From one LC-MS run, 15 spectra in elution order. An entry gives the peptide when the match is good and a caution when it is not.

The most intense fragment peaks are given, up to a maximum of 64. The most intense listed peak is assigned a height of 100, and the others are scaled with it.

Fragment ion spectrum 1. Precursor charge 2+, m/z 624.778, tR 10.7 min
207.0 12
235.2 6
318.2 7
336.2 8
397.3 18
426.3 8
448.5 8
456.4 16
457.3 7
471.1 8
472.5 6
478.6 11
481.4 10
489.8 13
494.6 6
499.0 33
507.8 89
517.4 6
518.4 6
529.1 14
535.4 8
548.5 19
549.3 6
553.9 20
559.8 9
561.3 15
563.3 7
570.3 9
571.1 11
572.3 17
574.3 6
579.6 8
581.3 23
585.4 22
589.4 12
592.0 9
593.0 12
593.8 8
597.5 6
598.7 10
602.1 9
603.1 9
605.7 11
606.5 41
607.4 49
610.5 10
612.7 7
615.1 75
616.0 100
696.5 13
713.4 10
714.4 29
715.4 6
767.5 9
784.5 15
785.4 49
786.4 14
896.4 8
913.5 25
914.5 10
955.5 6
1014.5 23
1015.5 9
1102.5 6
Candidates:
1) SFTQAQ[+0.9840]EDGHK | 0.98
PTMs: deamidation on Q6
Monoisotopic mass: 1247.5418 Da
Matched intensity: 46%
Cleavages seen: 8 of 10
Taxon: Bacillus subtilis
Peak annotations:
235.2  b2
318.2  b3-H2O
336.2  b3
456.4  y4
499.0  y9-H2O++
507.8  y9++
517.4  b5-H2O
535.4  b5
581.3  y10++
585.4  y5
616.0  parent-H2O++
714.4  y6
715.4  y6 isotope
785.4  y7
786.4  y7 isotope
896.4  y8-NH3
913.5  y8
914.5  y8 isotope
1014.5  y9
1015.5  y9 isotope
1102.5  b10

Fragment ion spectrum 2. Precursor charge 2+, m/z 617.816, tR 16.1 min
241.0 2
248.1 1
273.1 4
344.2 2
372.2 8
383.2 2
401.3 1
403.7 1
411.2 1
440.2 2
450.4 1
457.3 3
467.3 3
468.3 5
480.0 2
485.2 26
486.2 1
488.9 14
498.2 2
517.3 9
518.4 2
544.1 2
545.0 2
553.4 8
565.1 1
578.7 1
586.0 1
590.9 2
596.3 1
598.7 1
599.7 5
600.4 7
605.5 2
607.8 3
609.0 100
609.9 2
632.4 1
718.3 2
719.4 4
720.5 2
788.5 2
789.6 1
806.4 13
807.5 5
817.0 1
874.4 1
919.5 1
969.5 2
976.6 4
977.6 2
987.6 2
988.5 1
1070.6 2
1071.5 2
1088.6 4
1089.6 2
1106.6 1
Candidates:
1) EEGLSSDRITK | 0.99
PTMs: none
Monoisotopic mass: 1233.6201 Da
Matched intensity: 69%
Cleavages seen: 6 of 10
Taxon: Bacillus subtilis
Peak annotations:
344.2  y3-NH3
485.2  b9-H2O++
488.9  y9++
517.3  y4
518.4  y4 isotope
553.4  y10++
609.0  parent-H2O++
719.4  y6
720.5  y6 isotope
806.4  y7
807.5  y7 isotope
976.6  y9
977.6  y9 isotope
987.6  b9
988.5  b9 isotope
1070.6  b10-H2O

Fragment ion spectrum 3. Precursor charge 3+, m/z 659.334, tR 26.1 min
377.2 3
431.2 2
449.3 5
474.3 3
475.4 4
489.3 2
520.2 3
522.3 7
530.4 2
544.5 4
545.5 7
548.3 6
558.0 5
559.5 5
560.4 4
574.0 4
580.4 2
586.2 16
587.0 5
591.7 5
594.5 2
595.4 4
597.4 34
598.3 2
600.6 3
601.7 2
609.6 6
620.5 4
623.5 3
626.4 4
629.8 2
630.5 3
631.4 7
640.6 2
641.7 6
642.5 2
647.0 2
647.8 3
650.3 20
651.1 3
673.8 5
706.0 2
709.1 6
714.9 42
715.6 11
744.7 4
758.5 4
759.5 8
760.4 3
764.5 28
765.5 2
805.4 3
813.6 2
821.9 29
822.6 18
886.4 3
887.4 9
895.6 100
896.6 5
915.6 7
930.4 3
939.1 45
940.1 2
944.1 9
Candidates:
1) VSFDVEQGARGAQAANVQ[+0.9840]K | 0.40
2) VSFDVEQGARGAQAAN[+0.9840]VQK | 0.40
3) VSFDVEQGARGAQ[+0.9840]AANVQK | 0.15
Taxon: Bacillus subtilis
Peak annotations (top candidate):
449.3  b4
489.3  y4
548.3  b5
586.2  y12++
597.4  y17+++
631.4  y6
650.3  y13++
714.9  y14++
759.5  y7
760.4  y7 isotope
764.5  y15++
805.4  b7
821.9  y16++
887.4  y9
895.6  y17++
939.1  y18++

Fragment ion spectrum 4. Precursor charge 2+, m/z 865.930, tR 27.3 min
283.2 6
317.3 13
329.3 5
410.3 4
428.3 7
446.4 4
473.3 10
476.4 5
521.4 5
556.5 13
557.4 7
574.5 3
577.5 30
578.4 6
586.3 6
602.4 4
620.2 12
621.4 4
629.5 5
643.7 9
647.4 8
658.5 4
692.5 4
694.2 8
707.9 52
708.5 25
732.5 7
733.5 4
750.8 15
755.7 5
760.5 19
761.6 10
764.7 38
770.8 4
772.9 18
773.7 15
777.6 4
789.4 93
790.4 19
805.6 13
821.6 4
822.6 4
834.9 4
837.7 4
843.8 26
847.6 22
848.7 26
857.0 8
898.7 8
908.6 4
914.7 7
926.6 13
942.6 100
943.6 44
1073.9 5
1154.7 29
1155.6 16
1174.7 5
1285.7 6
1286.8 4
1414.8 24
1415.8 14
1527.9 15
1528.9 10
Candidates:
1) GELTRTFHPDMEIK[+57.0215] | 0.70
2) something else | 0.30
Peak annotations:
317.3  y2
428.3  y3-H2O
446.4  y3
557.4  b5
577.5  y4
578.4  y4 isotope
643.7  b11++
658.5  b6
692.5  y5
707.9  b12++
764.7  b13++
772.9  y12++
789.4  y6
790.4  y6 isotope
805.6  b7
837.7  y13++
857.0  parent-H2O++
908.6  y7-H2O
914.7  a8
926.6  y7
942.6  b8
943.6  b8 isotope
1154.7  b10
1155.6  b10 isotope
1174.7  y9
1285.7  b11
1286.8  b11 isotope
1414.8  b12
1415.8  b12 isotope
1527.9  b13
1528.9  b13 isotope

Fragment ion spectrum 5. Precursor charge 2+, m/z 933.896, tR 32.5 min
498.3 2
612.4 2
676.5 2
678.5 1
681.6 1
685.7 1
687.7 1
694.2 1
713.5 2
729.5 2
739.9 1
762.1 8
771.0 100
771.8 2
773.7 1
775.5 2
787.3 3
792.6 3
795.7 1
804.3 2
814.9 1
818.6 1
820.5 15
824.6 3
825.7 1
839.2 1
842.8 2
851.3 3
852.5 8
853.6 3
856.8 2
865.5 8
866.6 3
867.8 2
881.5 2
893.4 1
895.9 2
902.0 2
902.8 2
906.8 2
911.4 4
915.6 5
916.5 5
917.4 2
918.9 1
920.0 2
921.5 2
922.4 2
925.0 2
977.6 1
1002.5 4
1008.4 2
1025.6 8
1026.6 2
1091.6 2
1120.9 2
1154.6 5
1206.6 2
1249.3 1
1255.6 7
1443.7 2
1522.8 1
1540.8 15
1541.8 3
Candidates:
1) LNVPGMTEC[+57.0215]PSC[+57.0215]GE[+57.0215]MK | 0.40
2) LNVPGMTEC[+57.0215]PSC[+57.0215]GEM[+57.0215]K | 0.30
3) something else | 0.30
Peak annotations (top candidate):
612.4  b6
771.0  y13++
820.5  y14++
824.6  b8-H2O
825.7  b8-H2O isotope
865.5  y7
866.6  y7 isotope
925.0  parent-H2O++
1002.5  b9
1025.6  y8
1026.6  y8 isotope
1154.6  y9
1255.6  y10
1443.7  y12
1540.8  y13
1541.8  y13 isotope

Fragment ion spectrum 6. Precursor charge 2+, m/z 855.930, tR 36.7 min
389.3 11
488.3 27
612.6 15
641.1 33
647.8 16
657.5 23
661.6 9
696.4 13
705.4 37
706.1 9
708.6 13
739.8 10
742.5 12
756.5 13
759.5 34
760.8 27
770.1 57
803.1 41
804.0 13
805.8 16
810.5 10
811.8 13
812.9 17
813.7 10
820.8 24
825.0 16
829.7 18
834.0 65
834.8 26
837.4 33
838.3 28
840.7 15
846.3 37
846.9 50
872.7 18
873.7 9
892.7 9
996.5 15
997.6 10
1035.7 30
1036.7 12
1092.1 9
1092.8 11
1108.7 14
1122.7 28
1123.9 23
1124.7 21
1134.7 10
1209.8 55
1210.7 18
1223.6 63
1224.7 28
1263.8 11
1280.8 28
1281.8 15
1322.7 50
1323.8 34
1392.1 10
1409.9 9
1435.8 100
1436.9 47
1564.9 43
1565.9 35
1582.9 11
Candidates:
1) TAEEASSYIRDVIQ[+0.9840]K | 0.98
PTMs: deamidation on Q14
Monoisotopic mass: 1709.8472 Da
Matched intensity: 59%
Cleavages seen: 13 of 14
Taxon: Bacillus subtilis
Peak annotations:
389.3  y3
488.3  y4
612.6  b11++
641.1  y11++
705.4  y12++
742.5  y6-NH3
759.5  y6
770.1  y13++
846.9  parent-H2O++
872.7  y7
873.7  y7 isotope
1035.7  y8
1036.7  y8 isotope
1108.7  b10
1122.7  y9
1209.8  y10
1210.7  y10 isotope
1223.6  b11
1224.7  b11 isotope
1263.8  y11-NH3
1280.8  y11
1281.8  y11 isotope
1322.7  b12
1323.8  b12 isotope
1409.9  y12
1435.8  b13
1436.9  b13 isotope
1564.9  b14
1565.9  b14 isotope

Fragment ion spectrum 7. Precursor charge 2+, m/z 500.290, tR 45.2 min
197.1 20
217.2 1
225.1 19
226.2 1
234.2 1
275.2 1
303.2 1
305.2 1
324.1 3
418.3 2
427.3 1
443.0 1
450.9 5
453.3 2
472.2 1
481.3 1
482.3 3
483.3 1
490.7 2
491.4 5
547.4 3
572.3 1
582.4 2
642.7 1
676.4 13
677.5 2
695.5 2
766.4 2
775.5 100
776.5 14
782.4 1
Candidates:
1) [+26.0157]-VVVEEIASK | 0.45
2) something else | 0.55
Peak annotations:
197.1  a2
225.1  b2
234.2  y2
305.2  y3
453.3  b4
491.4  parent-H2O++
547.4  y5
582.4  b5
676.4  y6
695.5  b6
766.4  b7
775.5  y7
776.5  y7 isotope

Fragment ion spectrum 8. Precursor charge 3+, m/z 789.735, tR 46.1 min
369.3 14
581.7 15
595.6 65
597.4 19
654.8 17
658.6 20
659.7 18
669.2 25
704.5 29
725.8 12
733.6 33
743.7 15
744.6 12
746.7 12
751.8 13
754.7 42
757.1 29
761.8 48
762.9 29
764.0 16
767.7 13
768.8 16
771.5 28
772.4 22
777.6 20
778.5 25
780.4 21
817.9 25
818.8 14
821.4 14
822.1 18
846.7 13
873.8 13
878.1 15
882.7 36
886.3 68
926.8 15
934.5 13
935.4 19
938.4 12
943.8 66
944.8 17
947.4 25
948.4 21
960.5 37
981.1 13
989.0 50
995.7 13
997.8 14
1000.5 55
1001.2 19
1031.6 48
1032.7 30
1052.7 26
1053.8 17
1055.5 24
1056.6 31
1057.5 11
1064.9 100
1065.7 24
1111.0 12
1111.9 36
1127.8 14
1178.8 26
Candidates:
1) [+26.0157]-VNELDERIGHFANIEETLNK | 0.80
2) something else | 0.20
Peak annotations:
369.3  b3
595.6  b10++
597.4  b5
658.6  y11++
669.2  b11++
704.5  b12++
733.6  y6
743.7  y13++
761.8  b13++
846.7  y7
882.7  b15++
886.3  y15++
943.8  y16++
947.4  b16++
960.5  y8
995.7  b8
997.8  b17++
1000.5  y17++
1031.6  y9
1032.7  y9 isotope
1052.7  b9
1053.8  b9 isotope
1064.9  y18++
1178.8  y10

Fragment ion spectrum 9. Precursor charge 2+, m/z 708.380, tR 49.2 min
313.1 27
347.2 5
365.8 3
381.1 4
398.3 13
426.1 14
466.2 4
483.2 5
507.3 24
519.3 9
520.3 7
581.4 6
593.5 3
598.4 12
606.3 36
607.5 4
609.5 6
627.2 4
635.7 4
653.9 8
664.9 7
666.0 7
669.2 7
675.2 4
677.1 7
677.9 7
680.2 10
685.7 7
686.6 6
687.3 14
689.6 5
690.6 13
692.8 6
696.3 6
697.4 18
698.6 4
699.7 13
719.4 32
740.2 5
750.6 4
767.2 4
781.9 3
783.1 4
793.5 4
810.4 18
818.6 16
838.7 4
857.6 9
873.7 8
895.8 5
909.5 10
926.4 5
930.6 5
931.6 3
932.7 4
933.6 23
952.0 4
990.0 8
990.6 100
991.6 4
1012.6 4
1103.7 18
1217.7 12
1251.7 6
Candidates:
1) [+26.0157]-TANIGDVIVC[+57.0215]TVK | 0.85
2) something else | 0.15
PTMs: an acetaldehyde adduct on the N-terminus and carbamidomethylation on C10
Monoisotopic mass: 1414.7490 Da
Matched intensity: 66%
Cleavages seen: 9 of 12
Taxon: Bacillus subtilis
Peak annotations:
313.1  b3
347.2  y3
398.3  a4
426.1  b4
466.2  b5-NH3
483.2  b5
507.3  y4
581.4  b6-NH3
598.4  b6
606.3  y5
609.5  y11++
680.2  b7-NH3
697.4  b7
698.6  b7 isotope
699.7  parent-H2O++
719.4  y6
793.5  b8-NH3
810.4  b8
818.6  y7
909.5  b9
933.6  y8
990.6  y9
991.6  y9 isotope
1103.7  y10
1217.7  y11
1251.7  b12-H2O

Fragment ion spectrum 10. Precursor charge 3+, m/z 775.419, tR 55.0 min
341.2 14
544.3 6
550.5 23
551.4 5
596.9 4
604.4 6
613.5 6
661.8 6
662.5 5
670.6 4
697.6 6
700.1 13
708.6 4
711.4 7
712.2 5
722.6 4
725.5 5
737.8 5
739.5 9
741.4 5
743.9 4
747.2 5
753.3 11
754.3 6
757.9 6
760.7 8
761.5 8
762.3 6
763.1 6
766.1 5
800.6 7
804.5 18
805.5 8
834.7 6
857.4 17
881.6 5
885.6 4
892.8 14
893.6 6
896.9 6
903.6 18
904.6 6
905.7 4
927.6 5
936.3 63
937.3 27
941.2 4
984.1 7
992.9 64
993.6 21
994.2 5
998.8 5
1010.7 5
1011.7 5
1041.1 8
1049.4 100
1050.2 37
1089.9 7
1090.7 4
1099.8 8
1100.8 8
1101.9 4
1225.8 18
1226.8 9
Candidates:
1) [+57.0215]-GLLISAIRDNDPVVFLEHMK | 0.65
2) something else | 0.35
Peak annotations:
341.2  b3
544.3  y4
550.5  y9++
613.5  b11++
700.1  y18+++
722.6  y12++
725.5  b7
800.6  y13++
804.5  y6
805.5  y6 isotope
834.7  b15++
857.4  y14++
881.6  b8
885.6  y7-H2O
892.8  y15++
903.6  y7
904.6  y7 isotope
936.3  y16++
992.9  y17++
1049.4  y18++
1089.9  b19++
1099.8  y9
1225.8  b11
1226.8  b11 isotope

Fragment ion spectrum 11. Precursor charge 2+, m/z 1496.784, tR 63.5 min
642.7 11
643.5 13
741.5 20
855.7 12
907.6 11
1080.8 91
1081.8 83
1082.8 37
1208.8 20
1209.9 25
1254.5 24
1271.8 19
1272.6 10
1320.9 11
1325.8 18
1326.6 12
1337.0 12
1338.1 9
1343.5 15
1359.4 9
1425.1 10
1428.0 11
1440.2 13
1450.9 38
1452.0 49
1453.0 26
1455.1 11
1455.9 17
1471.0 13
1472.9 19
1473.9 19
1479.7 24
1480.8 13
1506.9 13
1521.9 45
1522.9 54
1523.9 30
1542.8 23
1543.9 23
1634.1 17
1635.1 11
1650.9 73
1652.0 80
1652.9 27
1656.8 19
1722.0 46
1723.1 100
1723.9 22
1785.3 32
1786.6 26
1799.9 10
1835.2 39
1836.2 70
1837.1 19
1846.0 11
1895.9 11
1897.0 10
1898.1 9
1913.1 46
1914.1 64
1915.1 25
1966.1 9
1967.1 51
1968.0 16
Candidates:
1) NNILSQASQAMLAQAN[+0.9840]QQPQNVLQLLR | 0.45
2) NNILSQASQAMLAQ[+0.9840]ANQQPQNVLQLLR | 0.45
Taxon: Bacillus subtilis
Peak annotations (top candidate):
642.7  y5
741.5  b7 or y6
855.7  y7
1080.8  y9
1208.8  y10
1271.8  b12
1325.8  b13-NH3
1326.6  y24++
1337.0  y11
1338.1  y11 isotope
1440.2  y26++
1452.0  y12
1453.0  y12 isotope
1471.0  b14
1522.9  y13
1523.9  y13 isotope
1650.9  y14
1652.0  y14 isotope
1656.8  b16
1722.0  y15
1835.2  y16
1895.9  b18-NH3
1897.0  b18-NH3 isotope
1913.1  b18
1914.1  b18 isotope
1966.1  y17

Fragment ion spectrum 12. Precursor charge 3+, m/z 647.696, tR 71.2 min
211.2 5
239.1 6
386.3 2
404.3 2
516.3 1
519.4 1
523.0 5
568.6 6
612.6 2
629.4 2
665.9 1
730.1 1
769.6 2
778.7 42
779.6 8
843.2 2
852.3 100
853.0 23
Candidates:
1) [+26.0157]-IVFPEGLDERILEAVSK | 0.35
2) something else | 0.65
Peak annotations:
211.2  a2
239.1  b2
404.3  y4
523.0  y9++
568.6  y15+++
629.4  y6-NH3
778.7  y14++
843.2  y15-H2O++
852.3  y15++

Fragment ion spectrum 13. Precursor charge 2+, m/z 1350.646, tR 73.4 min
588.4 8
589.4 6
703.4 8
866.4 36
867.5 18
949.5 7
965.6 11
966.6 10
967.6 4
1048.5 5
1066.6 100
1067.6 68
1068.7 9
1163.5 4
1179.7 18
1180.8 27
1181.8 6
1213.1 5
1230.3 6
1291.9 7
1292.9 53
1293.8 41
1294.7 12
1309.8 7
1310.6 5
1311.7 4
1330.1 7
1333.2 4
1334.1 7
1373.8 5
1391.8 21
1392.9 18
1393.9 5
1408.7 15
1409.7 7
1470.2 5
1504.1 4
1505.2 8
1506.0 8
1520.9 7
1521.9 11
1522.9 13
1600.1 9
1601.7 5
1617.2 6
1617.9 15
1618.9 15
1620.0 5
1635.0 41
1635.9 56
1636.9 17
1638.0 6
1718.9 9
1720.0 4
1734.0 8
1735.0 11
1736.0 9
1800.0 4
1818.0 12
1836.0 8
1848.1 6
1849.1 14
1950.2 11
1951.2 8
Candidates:
1) FSDDSAETNVNEVLITVYDALQEK | 0.99
PTMs: none
Monoisotopic mass: 2699.2814 Da
Matched intensity: 61%
Cleavages seen: 11 of 23
Taxon: Bacillus subtilis
Peak annotations:
588.4  y5
703.4  y6
866.4  y7
867.5  y7 isotope
949.5  b9-H2O
965.6  y8
1048.5  b10-H2O
1066.6  b10 or y9
1163.5  b11-NH3
1179.7  y10
1180.8  b11
1181.8  b11 isotope
1292.9  y11
1293.8  y11 isotope
1309.8  b12
1310.6  b12 isotope
1373.8  y12-H2O
1391.8  y12
1392.9  y12 isotope
1408.7  b13
1409.7  b13 isotope
1520.9  y13
1521.9  b14
1522.9  b14 isotope
1617.9  b15-NH3 or y14-NH3
1635.0  y14
1718.9  b16-NH3
1720.0  b16-NH3 isotope
1734.0  y15
1735.0  y15 isotope
1818.0  b17-NH3
1848.1  y16

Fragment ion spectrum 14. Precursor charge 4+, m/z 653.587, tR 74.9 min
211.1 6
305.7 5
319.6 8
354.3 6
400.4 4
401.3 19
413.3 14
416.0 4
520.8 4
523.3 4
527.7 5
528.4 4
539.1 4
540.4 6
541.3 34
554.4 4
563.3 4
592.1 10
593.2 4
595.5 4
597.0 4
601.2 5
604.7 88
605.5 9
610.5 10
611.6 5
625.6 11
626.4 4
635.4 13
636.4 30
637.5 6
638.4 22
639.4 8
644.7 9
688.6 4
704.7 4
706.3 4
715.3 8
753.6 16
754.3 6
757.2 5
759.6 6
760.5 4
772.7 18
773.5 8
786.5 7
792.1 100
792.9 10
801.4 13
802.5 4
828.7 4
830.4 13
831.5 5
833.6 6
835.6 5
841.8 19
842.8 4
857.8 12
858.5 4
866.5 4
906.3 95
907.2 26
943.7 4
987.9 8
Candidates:
1) [+26.0157]-IVDFHYPGLDEVEQLAAHVTGFK | 0.85
2) something else | 0.15
PTMs: an acetaldehyde adduct on the N-terminus
Monoisotopic mass: 2610.3118 Da
Matched intensity: 56%
Cleavages seen: 10 of 22
Taxon: Bacillus subtilis
Peak annotations:
211.1  a2
319.6  b5++
354.3  b3
401.3  b6++ or y11+++
604.7  y17+++
638.4  b5
639.4  b5 isotope
688.6  y6
753.6  y20+++
759.6  y7
760.5  y7 isotope
772.7  y14++
792.1  y21+++
801.4  b6
802.5  b6 isotope
830.4  y8
831.5  y8 isotope
857.8  y16++
906.3  y17++
943.7  y9

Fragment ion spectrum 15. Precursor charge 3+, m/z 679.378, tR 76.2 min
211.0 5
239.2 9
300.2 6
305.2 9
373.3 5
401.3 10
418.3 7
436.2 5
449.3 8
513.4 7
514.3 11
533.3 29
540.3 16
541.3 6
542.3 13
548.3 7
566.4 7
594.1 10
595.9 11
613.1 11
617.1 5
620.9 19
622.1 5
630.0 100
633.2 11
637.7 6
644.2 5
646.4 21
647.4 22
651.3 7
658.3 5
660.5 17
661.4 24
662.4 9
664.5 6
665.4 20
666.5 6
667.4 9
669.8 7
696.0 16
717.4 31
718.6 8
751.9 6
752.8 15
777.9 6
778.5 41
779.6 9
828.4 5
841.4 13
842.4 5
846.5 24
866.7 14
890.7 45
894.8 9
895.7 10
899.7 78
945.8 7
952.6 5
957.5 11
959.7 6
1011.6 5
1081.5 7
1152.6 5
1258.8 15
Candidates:
1) [+26.0157]-IVPISEIPSDLEAIDIGTK | 0.80
2) something else | 0.20
Peak annotations:
239.2  b2
305.2  y3
401.3  y4-NH3
418.3  y4
449.3  b4
533.3  y5
595.9  b11++
620.9  y12-H2O++
630.0  y12++
646.4  y6
647.4  b6-H2O
660.5  b12++
665.4  b6
666.5  b6 isotope
696.0  b13++
717.4  y7
718.6  y7 isotope
752.8  b14++
778.5  b7
779.6  b7 isotope
846.5  y8
866.7  b16++
890.7  y17-H2O++
894.8  b17++
899.7  y17++
959.7  y9
1258.8  y12

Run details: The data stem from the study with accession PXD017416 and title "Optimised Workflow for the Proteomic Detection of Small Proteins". Source organism: Bacillus subtilis subsp. subtilis str. 168. Sample details: strain: 168 trp+; material: cells (intracellular proteins); extract: Lys-C digest; method: LTQ Orbitrap Elite, CID. Fragmentation type: CID. Fragment m/z values are accurate only to about 0.5.